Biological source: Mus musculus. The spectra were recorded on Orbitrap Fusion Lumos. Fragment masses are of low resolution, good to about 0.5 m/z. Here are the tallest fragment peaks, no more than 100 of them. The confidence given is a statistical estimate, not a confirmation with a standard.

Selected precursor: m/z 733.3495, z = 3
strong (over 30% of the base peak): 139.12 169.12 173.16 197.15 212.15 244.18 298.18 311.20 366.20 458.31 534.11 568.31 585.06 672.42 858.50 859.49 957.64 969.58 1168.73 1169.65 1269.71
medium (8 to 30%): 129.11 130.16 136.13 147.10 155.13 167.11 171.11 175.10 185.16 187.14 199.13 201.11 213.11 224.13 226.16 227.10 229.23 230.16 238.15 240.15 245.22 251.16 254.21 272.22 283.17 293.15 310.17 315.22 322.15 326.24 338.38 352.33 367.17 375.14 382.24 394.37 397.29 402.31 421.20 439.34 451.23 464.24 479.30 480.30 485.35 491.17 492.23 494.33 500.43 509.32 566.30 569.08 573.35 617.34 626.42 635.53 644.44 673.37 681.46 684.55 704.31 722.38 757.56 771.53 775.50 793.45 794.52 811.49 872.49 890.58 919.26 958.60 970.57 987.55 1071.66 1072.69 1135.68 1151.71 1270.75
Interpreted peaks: y1-H2O at 129.11, y1 at 147.10, a2 at 201.11, y2-H2O at 226.16, b2 at 229.23, b4(2+) at 240.15, y2 at 244.18, y3-NH3 at 298.18, y3 at 315.22, b3 at 366.20, y4 at 402.31, b4 at 479.30, b4 13C at 480.30, y10(2+) at 534.11, b5 at 566.30, y11-H3PO4(2+) at 568.31, y11(2+) at 617.34, y6-H2O at 626.42, y6 at 644.44, b14-H3PO4(2+) at 672.42, b7-H2O at 722.38, y7 at 757.56, b8-H2O at 793.45, b8 or y17-H3PO4(2+) at 811.49, y8 at 872.49, y9 at 969.58, y9 13C at 970.57, y11-H3PO4 at 1135.68
Sequences that fit:
  LDHLSSSAPGS[Phospho]PPDLLESAPK (fairly confident, 85%)
  LDHLSSS[Phospho]APGSPPDLLESAPK (doubtful, 5%)
These differ only in where the modification sits.
Molecular formula: C92H149N24O36P
Precursor mass error: -1.7 ppm
Bond coverage: 14 of 20
Taxon: Mus musculus